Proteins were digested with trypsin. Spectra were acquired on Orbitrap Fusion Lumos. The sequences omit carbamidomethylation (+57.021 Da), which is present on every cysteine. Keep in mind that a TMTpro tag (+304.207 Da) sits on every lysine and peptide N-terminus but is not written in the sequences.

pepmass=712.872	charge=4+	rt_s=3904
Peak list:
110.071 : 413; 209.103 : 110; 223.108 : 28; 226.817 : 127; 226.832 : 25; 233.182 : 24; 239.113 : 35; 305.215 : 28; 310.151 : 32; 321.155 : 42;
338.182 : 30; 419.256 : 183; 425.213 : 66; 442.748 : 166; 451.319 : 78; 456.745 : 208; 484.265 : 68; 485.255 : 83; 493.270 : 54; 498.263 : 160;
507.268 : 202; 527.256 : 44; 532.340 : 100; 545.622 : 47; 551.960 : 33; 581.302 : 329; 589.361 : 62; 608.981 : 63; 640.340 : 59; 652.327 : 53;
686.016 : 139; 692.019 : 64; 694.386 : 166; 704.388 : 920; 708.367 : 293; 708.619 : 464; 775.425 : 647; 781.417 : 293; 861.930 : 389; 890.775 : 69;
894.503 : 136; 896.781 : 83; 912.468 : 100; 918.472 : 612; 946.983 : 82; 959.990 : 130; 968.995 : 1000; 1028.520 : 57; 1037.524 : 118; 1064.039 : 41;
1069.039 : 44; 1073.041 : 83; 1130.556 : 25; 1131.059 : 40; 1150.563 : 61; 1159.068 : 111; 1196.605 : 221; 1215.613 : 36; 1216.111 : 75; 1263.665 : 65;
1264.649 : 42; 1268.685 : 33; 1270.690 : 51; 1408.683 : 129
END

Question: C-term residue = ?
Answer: Arginine, i.e. R.

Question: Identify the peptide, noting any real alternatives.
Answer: NIGDAHTIGTRPDNGMLSLGVSYR [very strong]

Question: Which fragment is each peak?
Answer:
  110.07 imm(H)
  209.10 internal-AH
  239.11 internal-HT
  305.22 intact tag
  310.15 internal-AHT
  321.16 y_2-NH3
  338.18 y_2
  419.26 b_1
  425.21 y_3
  456.75 b_6 2+
  498.26 b_7-H2O 2+
  507.27 b_7 2+
  532.34 b_2
  581.30 y_5
  589.36 b_3
  652.33 b_16 3+
  692.02 y_19 3+
  694.39 y_6
  704.39 b_4
  708.37 p-H2O 4+
  708.62 p-NH3 4+
  775.43 b_5
  781.42 y_7
  861.93 y_16 2+
  894.50 y_8
  912.47 b_15 2+
  918.47 y_17 2+
  959.99 y_18-H2O 2+
  969.00 y_18 2+
  1028.52 y_19-H2O 2+
  1037.52 y_19 2+
  1064.04 y_20-H2O 2+
  1069.04 b_18-H2O 2+
  1073.04 y_20 2+
  1130.56 y_21 2+
  1131.06 y_21 2+ iso1
  1150.56 y_22-NH3 2+
  1159.07 y_22 2+
  1196.61 y_11
  1215.61 y_23 2+
  1216.11 y_23 2+ iso1
  1408.68 y_13

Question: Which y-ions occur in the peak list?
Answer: y2, y3, y5, y6, y7, y8, y11, y13, y16, y17, y18, y19, y20, y21, y22 and y23.